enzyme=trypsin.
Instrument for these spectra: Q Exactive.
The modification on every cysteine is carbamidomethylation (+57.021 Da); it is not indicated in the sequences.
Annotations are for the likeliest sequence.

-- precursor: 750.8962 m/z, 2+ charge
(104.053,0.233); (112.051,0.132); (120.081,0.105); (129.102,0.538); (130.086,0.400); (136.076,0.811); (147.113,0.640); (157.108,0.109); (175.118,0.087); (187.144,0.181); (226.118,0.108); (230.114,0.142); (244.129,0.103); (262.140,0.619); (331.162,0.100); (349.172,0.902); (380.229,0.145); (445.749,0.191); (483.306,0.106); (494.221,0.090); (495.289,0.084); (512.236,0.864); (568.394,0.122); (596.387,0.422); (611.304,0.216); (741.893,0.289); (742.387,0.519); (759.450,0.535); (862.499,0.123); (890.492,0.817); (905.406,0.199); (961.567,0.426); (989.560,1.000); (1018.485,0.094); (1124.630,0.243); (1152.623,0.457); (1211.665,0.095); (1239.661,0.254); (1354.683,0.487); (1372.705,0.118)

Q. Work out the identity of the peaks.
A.
y1 +K: 147.113
y2 +D: 262.140
y3 +S: 349.172
y4 +Y: 512.236
y5 +V: 611.304
y7 +YM: 905.406
y8 +I: 1018.485
b4: 483.306
b5 +I: 596.387
b6 +Y: 759.450
b6^2: 380.229
b7 +M: 890.492
b7^2: 445.749
b8 +V: 989.560
b8^2: 495.289
b9 +Y: 1152.623
b10 +S: 1239.661
b11 +D: 1354.683
y1-H2O: 129.102
y1-NH3: 130.086
y2-H2O: 244.129
y3-H2O: 331.162
y4-H2O: 494.221
a5: 568.394
a7: 862.499
a8: 961.567
a9: 1124.630
a10: 1211.665
p-H2O^2: 741.893
p-NH3^2: 742.387
imm(M): 104.053
imm(Y): 136.076

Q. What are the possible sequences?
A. RNVLIYMVYSDK
Reliability: 0.99

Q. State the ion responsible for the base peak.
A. The peak at m/z 989.560 belongs to b8, i.e. the first 8 residues (RNVLIYMV), charge 1+.